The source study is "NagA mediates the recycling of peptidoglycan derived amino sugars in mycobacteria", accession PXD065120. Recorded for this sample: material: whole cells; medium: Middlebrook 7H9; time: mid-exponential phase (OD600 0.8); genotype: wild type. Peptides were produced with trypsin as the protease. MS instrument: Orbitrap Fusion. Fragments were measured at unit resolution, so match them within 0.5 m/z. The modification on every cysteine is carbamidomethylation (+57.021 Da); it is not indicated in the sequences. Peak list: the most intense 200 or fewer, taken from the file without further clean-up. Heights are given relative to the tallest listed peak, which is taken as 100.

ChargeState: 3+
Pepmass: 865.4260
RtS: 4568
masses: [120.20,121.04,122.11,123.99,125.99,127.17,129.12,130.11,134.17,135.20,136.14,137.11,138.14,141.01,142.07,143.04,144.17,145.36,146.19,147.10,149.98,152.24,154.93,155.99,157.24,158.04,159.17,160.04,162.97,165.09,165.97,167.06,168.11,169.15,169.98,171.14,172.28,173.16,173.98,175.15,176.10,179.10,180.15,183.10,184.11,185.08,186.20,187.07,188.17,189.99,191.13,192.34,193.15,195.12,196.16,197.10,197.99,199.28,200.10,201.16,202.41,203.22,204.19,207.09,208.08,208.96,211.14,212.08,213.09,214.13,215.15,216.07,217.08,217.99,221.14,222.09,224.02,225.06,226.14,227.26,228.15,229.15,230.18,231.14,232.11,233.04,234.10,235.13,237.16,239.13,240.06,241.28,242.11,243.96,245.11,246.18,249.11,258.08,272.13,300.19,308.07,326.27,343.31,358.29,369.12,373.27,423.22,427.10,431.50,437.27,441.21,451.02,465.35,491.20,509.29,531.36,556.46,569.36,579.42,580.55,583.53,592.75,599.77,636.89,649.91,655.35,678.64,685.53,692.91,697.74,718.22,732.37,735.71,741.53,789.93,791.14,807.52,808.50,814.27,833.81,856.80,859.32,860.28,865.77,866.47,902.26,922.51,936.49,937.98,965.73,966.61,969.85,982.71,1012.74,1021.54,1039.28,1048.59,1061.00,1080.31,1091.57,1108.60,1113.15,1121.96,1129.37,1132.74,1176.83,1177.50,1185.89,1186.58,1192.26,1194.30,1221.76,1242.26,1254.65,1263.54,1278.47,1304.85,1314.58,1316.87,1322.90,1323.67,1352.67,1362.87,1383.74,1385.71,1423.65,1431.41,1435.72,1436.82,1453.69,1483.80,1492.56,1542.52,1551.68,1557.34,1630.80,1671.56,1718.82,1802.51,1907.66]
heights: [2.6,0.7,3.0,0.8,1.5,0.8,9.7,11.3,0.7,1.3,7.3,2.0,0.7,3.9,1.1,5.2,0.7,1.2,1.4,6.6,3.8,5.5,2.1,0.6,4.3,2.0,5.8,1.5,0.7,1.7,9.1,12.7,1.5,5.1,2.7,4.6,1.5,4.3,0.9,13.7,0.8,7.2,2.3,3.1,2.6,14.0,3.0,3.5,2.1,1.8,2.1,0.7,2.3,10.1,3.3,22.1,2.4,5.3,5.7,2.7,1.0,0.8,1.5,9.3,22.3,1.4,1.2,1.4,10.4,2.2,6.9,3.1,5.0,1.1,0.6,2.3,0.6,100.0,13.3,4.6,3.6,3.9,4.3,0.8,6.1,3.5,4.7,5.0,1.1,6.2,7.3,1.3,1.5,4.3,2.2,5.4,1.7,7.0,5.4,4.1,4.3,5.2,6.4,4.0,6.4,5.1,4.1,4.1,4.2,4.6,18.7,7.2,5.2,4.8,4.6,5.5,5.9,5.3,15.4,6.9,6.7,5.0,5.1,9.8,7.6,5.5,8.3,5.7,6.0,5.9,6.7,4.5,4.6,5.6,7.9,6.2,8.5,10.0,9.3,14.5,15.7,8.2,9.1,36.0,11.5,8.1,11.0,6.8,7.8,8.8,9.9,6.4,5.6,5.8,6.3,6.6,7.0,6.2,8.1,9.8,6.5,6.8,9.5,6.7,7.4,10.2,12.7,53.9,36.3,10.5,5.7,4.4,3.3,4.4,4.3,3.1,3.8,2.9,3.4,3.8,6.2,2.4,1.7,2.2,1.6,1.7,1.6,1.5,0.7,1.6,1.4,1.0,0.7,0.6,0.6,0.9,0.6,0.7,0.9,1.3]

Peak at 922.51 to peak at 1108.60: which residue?
The step is 186.09; tryptophan (W) has residue mass 186.08 and matches it.

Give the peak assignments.
* 147.10 = y1 +K
* 423.22 = y3 +EF
* 579.42 = y4 +R
* 807.52 = y6 +LD
* 922.51 = y7 +D
* 1108.60 = y8 +W
* 1221.76 = y9 +L
* 859.32 = y14^2
* 965.73 = y16^2 +VN
* 1185.89 = y20^2
* 225.06 = b2 +SH
* 437.27 = b4 +PD
* 636.89 = b12^2
* 129.12 = y1-H2O
* 130.11 = y1-NH3
* 1091.57 = y8-NH3
* 1176.83 = y20-H2O^2
* 207.09 = b2-H2O
* 860.28 = b8-H2O
* 678.64 = b13-H2O^2
* 197.10 = a2
* 120.20 = imm. F
* 159.17 = imm. W

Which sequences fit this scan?
SHPDLDVNSHGLTLWDLDREFK
Probability correct: 0.99